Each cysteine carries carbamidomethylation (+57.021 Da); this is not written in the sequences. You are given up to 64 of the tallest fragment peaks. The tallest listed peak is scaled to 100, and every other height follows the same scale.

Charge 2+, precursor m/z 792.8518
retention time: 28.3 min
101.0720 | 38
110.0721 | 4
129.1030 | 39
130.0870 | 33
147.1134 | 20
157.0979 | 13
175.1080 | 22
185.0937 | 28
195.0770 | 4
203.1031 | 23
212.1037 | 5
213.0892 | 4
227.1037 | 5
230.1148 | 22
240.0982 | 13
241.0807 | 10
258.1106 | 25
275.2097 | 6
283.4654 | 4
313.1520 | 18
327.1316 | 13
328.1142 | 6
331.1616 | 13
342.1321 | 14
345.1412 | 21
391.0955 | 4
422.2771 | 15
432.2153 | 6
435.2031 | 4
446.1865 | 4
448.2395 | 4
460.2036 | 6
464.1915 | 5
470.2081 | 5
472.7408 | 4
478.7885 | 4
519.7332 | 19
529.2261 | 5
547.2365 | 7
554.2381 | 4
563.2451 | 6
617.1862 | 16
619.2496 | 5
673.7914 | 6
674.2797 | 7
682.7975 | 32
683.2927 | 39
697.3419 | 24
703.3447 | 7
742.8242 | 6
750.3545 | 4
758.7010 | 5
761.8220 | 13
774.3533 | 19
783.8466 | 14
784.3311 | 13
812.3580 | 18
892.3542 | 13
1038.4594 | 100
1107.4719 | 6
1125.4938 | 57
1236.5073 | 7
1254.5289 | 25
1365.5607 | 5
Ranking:
#1 TTQQ[Deamidated]SPEDCDFKK [0.99]
Elemental formula: C65H101N17O27S | Theoretical neutral mass: 1583.6774 Da | Precursor error: +7.4 ppm | Backbone bonds with an ion: 9 of 12 | Species: Homo sapiens | Residues whose order the peaks leave open: P6-E7, C9-D10
Fragment matches: [(101.0720, "imm Q"), (129.1030, "y1-H2O"), (130.0870, "y1-NH3"), (147.1134, "y1"), (175.1080, "a2"), (185.0937, "b2-H2O"), (203.1031, "b2"), (212.1037, "TQ-H2O internal"), (227.1037, "PE internal"), (230.1148, "TQ internal"), (258.1106, "QQ[Deamidated] internal"), (275.2097, "y2"), (313.1520, "b3-H2O"), (327.1316, "QQ[Deamidated]S-H2O internal"), (331.1616, "b3"), (342.1321, "PED internal"), (345.1412, "QQ[Deamidated]S internal"), (391.0955, "DCD internal"), (422.2771, "y3"), (446.1865, "TQQ[Deamidated]S internal"), (460.2036, "b4"), (519.7332, "y8 2+"), (529.2261, "b5-H2O"), (547.2365, "b5"), (554.2381, "y9-H2O 2+"), (563.2451, "y9 2+"), (617.1862, "PEDCD internal"), (619.2496, "y10-NH3 2+"), (682.7975, "y11-H2O 2+"), (683.2927, "y11-NH3 2+"), (697.3419, "y5"), (783.8466, "prec-H2O 2+"), (784.3311, "prec-NH3 2+"), (812.3580, "y6"), (1038.4594, "y8"), (1107.4719, "y9-H2O"), (1125.4938, "y9"), (1236.5073, "y10-H2O"), (1254.5289, "y10"), (1365.5607, "y11-NH3")]

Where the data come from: The analysed material came from Homo sapiens. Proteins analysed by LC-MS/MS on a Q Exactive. Digestion was done with trypsin. The spectra were recorded with HCD fragmentation.